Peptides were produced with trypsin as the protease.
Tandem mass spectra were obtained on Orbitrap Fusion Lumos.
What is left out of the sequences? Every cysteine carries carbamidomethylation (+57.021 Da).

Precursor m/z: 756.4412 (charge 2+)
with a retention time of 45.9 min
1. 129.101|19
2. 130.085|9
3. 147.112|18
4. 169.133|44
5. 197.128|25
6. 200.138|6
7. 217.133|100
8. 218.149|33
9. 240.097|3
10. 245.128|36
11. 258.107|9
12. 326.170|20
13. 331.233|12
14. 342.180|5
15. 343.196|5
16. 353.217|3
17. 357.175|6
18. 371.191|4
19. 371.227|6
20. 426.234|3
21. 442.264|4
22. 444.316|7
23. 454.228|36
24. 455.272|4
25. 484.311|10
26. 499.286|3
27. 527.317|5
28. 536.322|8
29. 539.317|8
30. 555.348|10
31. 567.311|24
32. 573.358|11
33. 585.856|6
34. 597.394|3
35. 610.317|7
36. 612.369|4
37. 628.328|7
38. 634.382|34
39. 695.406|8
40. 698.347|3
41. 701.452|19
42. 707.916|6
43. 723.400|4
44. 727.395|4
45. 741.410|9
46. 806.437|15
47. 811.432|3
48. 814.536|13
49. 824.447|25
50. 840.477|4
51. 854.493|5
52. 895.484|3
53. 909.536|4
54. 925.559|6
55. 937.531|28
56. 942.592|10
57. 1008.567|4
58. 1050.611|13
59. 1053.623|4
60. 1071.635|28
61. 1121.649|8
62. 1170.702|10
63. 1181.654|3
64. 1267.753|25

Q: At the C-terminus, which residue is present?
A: That is lysine (K).

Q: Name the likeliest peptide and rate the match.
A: PFPVEQIKEIIAK
Reliability: 99%
Other possibilities: none

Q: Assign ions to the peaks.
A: 129.101 [y(1)-H2O], 130.085 [y(1)-NH3], 147.112 [y(1)], 169.133 [PV-CO internal], 197.128 [PV internal], 200.138 [y(2)-H2O], 217.133 [a(2)], 218.149 [y(2)], 240.097 [EQ-H2O internal], 245.128 [b(2)], 258.107 [EQ internal], 326.170 [PVE internal], 331.233 [y(3)], 342.180 [b(3)], 353.217 [IKE-H2O internal], 357.175 [VEQ internal], 371.191 [EQI internal], 371.227 [IKE internal], 444.316 [y(4)], 454.228 [PVEQ internal], 484.311 [IKEI internal], 499.286 [EQIK internal], 527.317 [y(9)-H2O++], 536.322 [y(9)++], 555.348 [y(5)-H2O], 567.311 [PVEQI internal], 573.358 [y(5)], 585.856 [y(10)++], 634.382 [y(11)++], 695.406 [PVEQIK internal], 698.347 [b(6)], 701.452 [y(6)], 707.916 [y(12)++], 811.432 [b(7)], 814.536 [y(7)], 925.559 [y(8)-NH3], 942.592 [y(8)], 1053.623 [y(9)-H2O], 1071.635 [y(9)], 1170.702 [y(10)], 1181.654 [b(10)], 1267.753 [y(11)]